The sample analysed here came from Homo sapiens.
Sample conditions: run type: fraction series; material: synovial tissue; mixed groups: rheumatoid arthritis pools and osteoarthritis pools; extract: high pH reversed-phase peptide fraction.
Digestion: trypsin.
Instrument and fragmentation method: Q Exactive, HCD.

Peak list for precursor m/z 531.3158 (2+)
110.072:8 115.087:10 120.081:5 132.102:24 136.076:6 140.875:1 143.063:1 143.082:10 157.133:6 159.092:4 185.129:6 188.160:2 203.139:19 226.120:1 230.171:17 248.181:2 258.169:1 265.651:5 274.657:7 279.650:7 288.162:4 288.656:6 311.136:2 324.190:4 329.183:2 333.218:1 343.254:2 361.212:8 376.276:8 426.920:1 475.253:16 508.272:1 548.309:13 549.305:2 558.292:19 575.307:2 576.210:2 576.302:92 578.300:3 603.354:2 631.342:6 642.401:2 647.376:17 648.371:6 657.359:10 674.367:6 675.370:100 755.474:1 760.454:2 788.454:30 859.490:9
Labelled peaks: y1 132.102, y2 203.139, b1 361.212, b2 475.253, b3 576.302, b4 675.370, b5 788.454, b6 859.490, y2-H2O 185.129, b3-H2O 558.292, b4-H2O 657.359, a1 333.218, a3 548.309, a4 647.376, a5 760.454, internal AA-CO 115.087, internal AA 143.082, whole tag 230.171
Candidate peptides:
#1 [TMT6plex]-MNTVIAAL (99%)
PTMs: a TMT 6/10/11-plex tag on the N-terminus
Intensity explained: 78%
Cleavages seen: 7 of 7
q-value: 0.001
Protein: Corticosteroid-binding globulin (SERPINA6, P08185)
Protein's organism: Homo sapiens
Precursor neutral mass: 1060.617 Da
Peptide ends: one end was not made by the enzyme